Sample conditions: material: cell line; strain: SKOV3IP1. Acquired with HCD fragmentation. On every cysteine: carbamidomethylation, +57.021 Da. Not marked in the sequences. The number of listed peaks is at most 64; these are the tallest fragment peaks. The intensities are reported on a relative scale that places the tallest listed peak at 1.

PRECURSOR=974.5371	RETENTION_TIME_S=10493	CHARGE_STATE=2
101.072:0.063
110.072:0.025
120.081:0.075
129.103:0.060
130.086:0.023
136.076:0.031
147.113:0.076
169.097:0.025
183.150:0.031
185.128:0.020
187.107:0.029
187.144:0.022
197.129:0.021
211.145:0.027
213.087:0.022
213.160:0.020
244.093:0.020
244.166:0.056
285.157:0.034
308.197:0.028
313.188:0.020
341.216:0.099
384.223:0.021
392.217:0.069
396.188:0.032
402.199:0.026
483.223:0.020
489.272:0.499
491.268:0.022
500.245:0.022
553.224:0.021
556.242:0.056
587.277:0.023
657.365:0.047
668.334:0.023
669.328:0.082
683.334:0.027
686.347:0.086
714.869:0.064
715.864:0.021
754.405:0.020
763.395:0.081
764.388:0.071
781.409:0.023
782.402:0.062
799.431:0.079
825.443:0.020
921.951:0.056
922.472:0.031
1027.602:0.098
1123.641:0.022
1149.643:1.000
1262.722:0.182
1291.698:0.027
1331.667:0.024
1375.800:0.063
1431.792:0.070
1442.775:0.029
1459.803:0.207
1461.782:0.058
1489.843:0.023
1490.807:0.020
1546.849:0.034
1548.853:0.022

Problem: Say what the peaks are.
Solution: y(3) +PLY (392.217), y(4) +P (489.272), y(6) +PA (657.365), y(8) +PA (825.443), y(11) +PAR (1149.643), y(12) +I (1262.722), y(13) +L (1375.800), y(14) +N (1489.843), y(15) +G (1546.849), b(2) +VS (187.107), b(4) +SQ (402.199), b(7) +GNL (686.347), b(8) +I (799.431), b(11) +PAR (1123.641), b(13) +PA (1291.698), b(15) +PA (1459.803), b(2)-H2O (169.097), b(6)-NH3 (556.242), b(7)-H2O (668.334), b(7)-NH3 (669.328), b(8)-H2O (781.409), b(8)-NH3 (782.402), b(15)-NH3 (1442.775), internal IP-CO (183.150), internal IP (211.145), internal GNL (285.157), internal PPL (308.197), internal NLI (341.216), Imm-Q (101.072), Imm-Y (136.076)

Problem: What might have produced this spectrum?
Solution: VSSQGNLIPARPAPAPPLY
Confidence: secure
Could also be: none in contention

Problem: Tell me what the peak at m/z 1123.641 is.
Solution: The peak at m/z 1123.641 comes from b(11), that is, the first 11 residues (VSSQGNLIPAR), charge 1+.